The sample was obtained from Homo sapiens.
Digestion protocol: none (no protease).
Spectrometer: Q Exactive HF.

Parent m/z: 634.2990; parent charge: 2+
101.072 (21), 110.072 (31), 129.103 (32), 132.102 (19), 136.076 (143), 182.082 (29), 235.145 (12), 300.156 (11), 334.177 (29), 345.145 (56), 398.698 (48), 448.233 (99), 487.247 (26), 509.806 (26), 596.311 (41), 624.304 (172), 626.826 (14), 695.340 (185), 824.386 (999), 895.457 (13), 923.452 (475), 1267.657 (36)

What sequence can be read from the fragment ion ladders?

The neutral mass of the precursor (m/z 634.2990, 2+) is 1266.583 Da.

b ladder as read from the N-terminus, with a proton (1.007) as the base:
b? 487.247: +486.240 = a stretch of undetermined residues
b? 624.304: +137.057 = H
b? 695.340: +71.036 = A
b? 824.386: +129.046 = E
b? 923.452: +99.066 = V
End of the b ladder to MH+ - H2O: 326.13 = tentatively Y + Y

These singly charged ions give only part of the sequence: <486.240>HAEV<326.13>.

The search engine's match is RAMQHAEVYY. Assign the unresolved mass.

Gap 486.240 -> RAMQ (486.237)
Gap 326.13 -> YY (326.127)
The peptide's calculated mass is 1266.582 Da.

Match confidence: 99%
Peak identities: 824.386 b7; 923.452 b8; 695.340 b6; 624.304 b5; 136.076 imm. Y; 345.145 y2; 596.311 a5; 110.072 imm. H; 182.082 y1; 487.247 b4; 101.072 imm. Q; 895.457 a8; 300.156 internal AEV